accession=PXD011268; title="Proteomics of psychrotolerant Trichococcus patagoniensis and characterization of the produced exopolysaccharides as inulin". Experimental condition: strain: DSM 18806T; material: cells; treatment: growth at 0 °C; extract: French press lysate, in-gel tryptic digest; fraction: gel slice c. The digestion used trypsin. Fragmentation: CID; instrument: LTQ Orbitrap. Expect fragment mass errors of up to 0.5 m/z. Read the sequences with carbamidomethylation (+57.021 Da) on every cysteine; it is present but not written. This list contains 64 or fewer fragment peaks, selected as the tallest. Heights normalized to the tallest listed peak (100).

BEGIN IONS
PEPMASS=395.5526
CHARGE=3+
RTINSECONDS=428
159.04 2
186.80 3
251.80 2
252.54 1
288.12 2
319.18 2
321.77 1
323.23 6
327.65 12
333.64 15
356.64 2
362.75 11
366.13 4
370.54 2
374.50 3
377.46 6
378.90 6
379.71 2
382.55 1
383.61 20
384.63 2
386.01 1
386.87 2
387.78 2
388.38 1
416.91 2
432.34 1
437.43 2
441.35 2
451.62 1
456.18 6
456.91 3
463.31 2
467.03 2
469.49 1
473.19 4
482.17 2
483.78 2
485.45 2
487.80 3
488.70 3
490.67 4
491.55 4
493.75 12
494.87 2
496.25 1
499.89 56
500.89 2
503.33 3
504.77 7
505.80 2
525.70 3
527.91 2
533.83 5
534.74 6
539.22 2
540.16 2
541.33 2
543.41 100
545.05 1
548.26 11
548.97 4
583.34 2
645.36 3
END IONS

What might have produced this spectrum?
#1 VSSHEAASKIR: 0.99

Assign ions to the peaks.
a2 159.04; y6^2+ 323.23; y9-H2O^3+ 327.65; y9^3+ 333.64; y10^3+ 362.75; y8^2+ 456.18; y9^2+ 499.89; y4 503.33; y10^2+ 543.41; y6 645.36

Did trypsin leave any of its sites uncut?
Missed after K9; count 1.

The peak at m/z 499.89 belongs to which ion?
The peak at m/z 499.89 comes from y9^2+, that is, the last 9 residues (SHEAASKIR), charge 2+.